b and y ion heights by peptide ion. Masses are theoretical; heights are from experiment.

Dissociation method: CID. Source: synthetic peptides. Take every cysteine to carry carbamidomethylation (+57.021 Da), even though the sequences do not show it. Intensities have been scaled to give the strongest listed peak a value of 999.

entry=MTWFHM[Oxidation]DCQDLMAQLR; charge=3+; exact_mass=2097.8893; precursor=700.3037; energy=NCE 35
m/z        norm. int. annotation
233.095    81         b2
244.153    64         y4 2+
288.203    137        y2
352.155    7          b5 2+
366.215    21         y6 2+
416.262    309        y3
419.175    129        b3
483.186    107        b7 2+
487.299    855        y4
563.201    105        b8 2+
566.243    848        b4
618.339    999        y5
625.287    227        y10 2+
627.230    205        b9 2+
684.744    972        b10 2+
731.423    346        y6
741.286    574        b11 2+
767.334    97         y12 2+
806.806    643        b12 2+
840.868    72         y13 2+
842.325    458        b13 2+
846.450    403        y7
850.337    117        b6
906.354    134        b14 2+
933.908    240        y14 2+
962.896    464        b15 2+
965.364    66         b7
974.509    104        y8
984.432    109        y15 2+
1125.395   112        b8
1134.539   19         y9
1249.566   5          y10
1253.454   201        b9
1368.481   28         b10
//

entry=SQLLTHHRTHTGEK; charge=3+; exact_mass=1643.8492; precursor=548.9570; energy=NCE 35
m/z        norm. int. annotation
167.092    1          y3 2+
216.098    123        b2
276.155    9          y2
286.145    2          y5 2+
329.182    62         b3
333.177    8          y3
336.669    4          y6 2+
409.219    5          b7 2+
414.720    25         y7 2+
434.225    23         y4
442.266    22         b4
483.249    82         y8 2+
487.270    19         b8 2+
537.794    83         b9 2+
543.314    39         b5
551.779    5          y9 2+
571.283    8          y5
602.302    126        y10 2+
606.323    18         b10 2+
656.847    13         b11 2+
658.845    401        y11 2+
672.331    20         y6
680.373    21         b6
715.387    999        y12 2+
749.879    204        b13 2+
779.416    8          y13 2+
817.432    8          b7
828.432    9          y7
965.491    8          y8
973.533    1          b8
1074.580   1          b9
1102.550   1          y9
1203.598   1          y10
1211.639   1          b10
//

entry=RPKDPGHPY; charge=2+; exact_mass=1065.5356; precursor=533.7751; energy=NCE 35
m/z        norm. int. annotation
182.081    2          y1
237.111    1          y4 2+
254.161    23         b2
279.134    451        y2
297.672    1          b5 2+
382.256    17         b3
394.712    169        b7 2+
407.198    11         y7 2+
416.193    27         y3
443.238    102        b8 2+
473.214    3          y4
497.283    999        b4
570.267    820        y5
594.336    7          b5
651.357    19         b6
685.294    14         y6
788.416    711        b7
813.389    20         y7
885.469    1          b8
910.442    23         y8
//

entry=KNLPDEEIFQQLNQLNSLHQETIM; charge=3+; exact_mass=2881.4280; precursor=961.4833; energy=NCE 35
m/z        norm. int. annotation
349.179    2          b6 2+
356.229    8          b3
364.190    6          y3
436.221    2          y7 2+
453.282    9          b4
470.243    5          b8 2+
493.233    8          y4
568.309    12         b5
593.300    4          y10 2+
607.806    8          b10 2+
621.291    9          y5
657.330    3          y11 2+
671.836    14         b11 2+
697.352    27         b6
714.351    22         y12 2+
728.378    60         b12 2+
758.350    65         y6
785.399    32         b13 2+
826.394    31         b7
834.922    38         y14 2+
849.428    60         b14 2+
871.434    42         y7
905.970    999        b15 2+
939.478    64         b8
962.992    1          b16 2+
972.486    1          y16 2+
1006.508   31         b17 2+
1063.050   156        b18 2+
1072.509   46         y9
1086.547   35         b9
1093.549   6          y18 2+
1131.579   53         b19 2+
1158.070   5          y19 2+
1185.593   25         y10
1195.609   37         b20 2+
1214.605   29         b10
1215.584   18         y20 2+
1260.130   172        b21 2+
1264.110   21         y21 2+
1310.654   457        b22 2+
1313.652   21         y11
1320.652   6          y22 2+
1342.664   16         b11
1367.196   131        b23 2+
1377.674   6          y23 2+
1427.695   16         y12
1455.748   8          b12
1540.779   7          y13
1569.791   8          b13
1668.837   2          y14
1697.849   1          b14
1796.896   1          y15
1810.933   1          b15
//

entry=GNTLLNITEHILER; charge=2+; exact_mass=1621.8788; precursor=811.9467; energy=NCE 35
m/z        norm. int. annotation
273.119    39         b3
304.162    41         y2
386.203    45         b4
417.246    145        y3
449.243    10         y7 2+
499.287    32         b5
505.785    12         y8 2+
530.330    121        y4
547.285    3          b10 2+
562.807    70         y9 2+
613.330    23         b6
619.349    156        y10 2+
660.370    3          b12 2+
667.389    353        y5
675.891    141        y11 2+
726.414    216        b7
783.436    42         y13 2+
796.431    229        y6
827.462    11         b8
897.479    999        y7
956.505    21         b9
1010.563   370        y8
1093.564   84         b10
1124.606   805        y9
1206.648   136        b11
1237.690   361        y10
1319.732   58         b12
1350.774   40         y11
1448.774   79         b13
1451.822   5          y12
1565.865   1          y13
//

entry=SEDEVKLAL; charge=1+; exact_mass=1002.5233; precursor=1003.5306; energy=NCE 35
m/z        norm. int. annotation
316.223    6          y3
332.109    23         b3
444.318    113        y4
461.151    78         b4
543.386    67         y5
560.220    245        b5
672.429    38         y6
688.315    100        b6
787.456    31         y7
801.399    913        b7
872.436    999        b8
916.499    3          y8
//

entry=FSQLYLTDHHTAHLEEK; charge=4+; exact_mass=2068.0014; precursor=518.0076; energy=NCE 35
m/z        norm. int. annotation
147.113    2          y1
203.103    1          y3 2+
219.118    1          y5 3+
235.108    142        b2
276.155    87         y2
276.480    87         y7 3+
322.166    6          y8 3+
328.174    32         y5 2+
363.166    45         b3
367.853    152        y9 3+
405.198    21         y3
406.195    16         y10 3+
414.217    17         y7 2+
439.878    70         y11 3+
448.551    27         b11 3+
472.230    43         b12 3+
476.250    76         b4
477.572    97         y12 3+
482.746    27         y8 2+
518.282    1          y4
531.927    351        y13 3+
551.275    122        y9 2+
553.269    4          b9 2+
555.611    5          b14 3+
569.621    675        y14 3+
598.625    148        b15 3+
608.789    55         y10 2+
612.308    793        y15 3+
639.314    148        b5
641.318    999        y16 3+
641.639    999        b16 3+
655.341    27         y5
659.313    228        y11 2+
672.323    8          b11 2+
707.841    36         b12 2+
715.855    245        y12 2+
726.378    9          y6
752.398    14         b6
776.371    23         b13 2+
797.386    215        y13 2+
827.426    16         y7
832.913    2          b14 2+
853.928    129        y14 2+
897.434    4          b15 2+
917.958    2          y15 2+
961.955    1          b16 2+
964.485    4          y8
968.472    9          b8
1101.544   1          y9
1105.531   2          b9
//

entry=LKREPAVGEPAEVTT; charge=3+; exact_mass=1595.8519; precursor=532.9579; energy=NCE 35
m/z        norm. int. annotation
221.113    81         y2
242.186    1          b2
264.169    1          b4 2+
312.695    1          b5 2+
320.182    11         y3
348.214    3          b6 2+
397.748    28         b7 2+
398.287    28         b3
426.259    5          b8 2+
449.224    4          y4
490.780    42         b9 2+
520.261    11         y5
527.330    70         b4
539.306    1          b10 2+
574.825    27         b11 2+
617.314    6          y6
639.346    104        b12 2+
678.344    1          y13 2+
688.880    566        b13 2+
695.420    2          b6
739.404    999        b14 2+
742.391    1          y14 2+
746.357    2          y7
794.488    1          b7
803.378    1          y8
851.510    1          b8
980.552    1          b9
//

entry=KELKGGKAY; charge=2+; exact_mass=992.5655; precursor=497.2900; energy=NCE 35
m/z        norm. int. annotation
278.676    46         b5 2+
307.187    77         b6 2+
371.229    271        b3
371.235    271        b7 2+
381.213    122        y3
406.753    999        b8 2+
433.243    217        y8 2+
438.235    38         y4
556.345    131        b5
623.351    195        y6
736.435    260        y7
741.462    325        b7
812.499    69         b8
865.478    73         y8
//

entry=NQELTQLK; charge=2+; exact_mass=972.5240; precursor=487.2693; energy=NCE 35
m/z        norm. int. annotation
147.113    28         y1
243.109    336        b2
245.155    1          y4 2+
260.197    103        y2
366.219    2          y6 2+
372.151    184        b3
388.255    85         y3
430.248    72         y7 2+
586.283    34         b5
602.387    320        y5
714.342    48         b6
731.430    999        y6
827.426    67         b7
859.488    3          y7
//

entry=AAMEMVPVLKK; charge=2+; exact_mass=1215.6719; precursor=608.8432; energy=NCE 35
m/z        norm. int. annotation
274.122    37         b3
275.208    61         y2
292.710    1          y5 2+
342.244    9          y6 2+
388.292    50         y3
403.165    102        b4
472.286    95         y8 2+
487.360    24         y4
534.205    137        b5
535.790    4          b10 2+
537.806    999        y9 2+
573.325    195        y10 2+
584.413    706        y5
633.273    145        b6
683.481    365        y6
730.326    27         b7
814.522    519        y7
829.395    36         b8
942.479    73         b9
943.565    367        y8
1070.574   16         b10
1074.605   78         y9
1145.642   1          y10
//

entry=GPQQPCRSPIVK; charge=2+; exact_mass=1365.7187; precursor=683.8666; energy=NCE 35
m/z        norm. int. annotation
246.181    138        y2
283.140    81         b3
350.229    1          y6 2+
359.265    10         y3
411.199    175        b4
430.245    4          y7 2+
456.211    150        b8 2+
456.318    150        y4
504.738    103        b9 2+
508.251    33         b5
542.800    48         y9 2+
543.350    128        y5
561.280    348        b10 2+
606.830    50         y10 2+
610.814    527        b11 2+
655.356    126        y11 2+
699.451    50         y6
824.383    221        b7
859.482    46         y7
911.415    232        b8
956.535    999        y8
1008.468   11         b9
1084.593   142        y9
1121.552   577        b10
1212.652   30         y10
1220.620   405        b11
//

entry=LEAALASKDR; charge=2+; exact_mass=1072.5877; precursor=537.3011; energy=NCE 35
m/z        norm. int. annotation
175.119    89         y1
243.134    233        b2
288.659    8          y5 2+
290.146    57         y2
314.171    190        b3
345.201    58         y6 2+
380.719    80         y7 2+
385.208    155        b4
416.238    999        y8 2+
418.241    80         y3
450.245    7          b9 2+
480.759    235        y9 2+
498.292    100        b5
505.273    417        y4
569.329    53         b6
576.310    746        y5
656.361    17         b7
689.394    460        y6
760.431    248        y7
784.456    23         b8
831.468    541        y8
899.483    227        b9
960.511    26         y9
//

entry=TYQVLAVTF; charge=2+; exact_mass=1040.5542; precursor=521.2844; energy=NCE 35
m/z        norm. int. annotation
166.086    535        y1
265.118    127        b2
267.134    239        y2
366.202    566        y3
393.177    161        b3
437.239    535        y4
550.324    33         y5
605.329    337        b5
649.392    177        y6
676.366    953        b6
775.435    262        b7
777.451    110        y7
876.483    999        b8
//